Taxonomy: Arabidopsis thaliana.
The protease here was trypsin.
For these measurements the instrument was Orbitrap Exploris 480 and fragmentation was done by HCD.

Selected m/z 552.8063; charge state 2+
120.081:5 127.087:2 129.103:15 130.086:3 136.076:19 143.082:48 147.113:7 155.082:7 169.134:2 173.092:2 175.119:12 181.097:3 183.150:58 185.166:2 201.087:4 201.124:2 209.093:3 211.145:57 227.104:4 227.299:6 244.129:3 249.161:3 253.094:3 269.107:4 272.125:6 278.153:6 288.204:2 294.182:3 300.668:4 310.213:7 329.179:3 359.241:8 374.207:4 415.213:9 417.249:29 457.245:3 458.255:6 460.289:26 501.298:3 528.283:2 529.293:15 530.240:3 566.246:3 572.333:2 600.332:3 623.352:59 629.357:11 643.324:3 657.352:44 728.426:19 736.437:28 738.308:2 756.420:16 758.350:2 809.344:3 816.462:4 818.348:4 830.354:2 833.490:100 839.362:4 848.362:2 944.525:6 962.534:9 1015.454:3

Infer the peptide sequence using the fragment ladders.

The precursor ion (m/z 552.8063, charge 2+) has a neutral mass of 1103.598 Da.

y series, C-terminal end first, starting from the mass of water plus a proton (19.018):
y1 175.119: +156.101 = R
y2 288.204: +113.085 = L/I
y3 359.241: +71.037 = A
y4 460.289: +101.048 = T
y5 623.352: +163.063 = Y
y6 736.437: +113.085 = L/I
y7 833.490: +97.053 = P
y8 962.534: +129.044 = E
The gap from the last y ion to the whole peptide (MH+) is 142.07, which corresponds to a mass that would fit A + A

b ions in order from the N-terminus, measured from a proton (1.007):
b2 143.082: +142.075 = a mass that would fit A + A
b3 272.125: +129.043 = E

From these steps alone: <gap 142.075>EPLYTALR. I and L are not distinguished.

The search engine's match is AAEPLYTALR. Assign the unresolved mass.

142.075 Da is AA, whose residues add up to 142.074.
The peptide's calculated mass is 1103.598 Da.

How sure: 0.99
Peaks accounted for: 175.119 [y_1 +R] | 288.204 [y_2 +L] | 359.241 [y_3 +A] | 460.289 [y_4 +T] | 623.352 [y_5 +Y] | 736.437 [y_6 +L] | 833.490 [y_7 +P] | 417.249 [y_7++] | 962.534 [y_8 +E] | 143.082 [b_2 +AA] | 272.125 [b_3 +E] | 816.462 [y_7-NH3] | 944.525 [y_8-H2O] | 244.129 [a_3] | 155.082 [internal TA-H2O] | 173.092 [internal TA] | 183.150 [internal PL-CO] | 201.087 [internal AE] | 209.093 [internal EP-H2O] | 211.145 [internal PL] | 227.104 [internal EP] | 374.207 [internal PLY] | 136.076 [Imm-Y]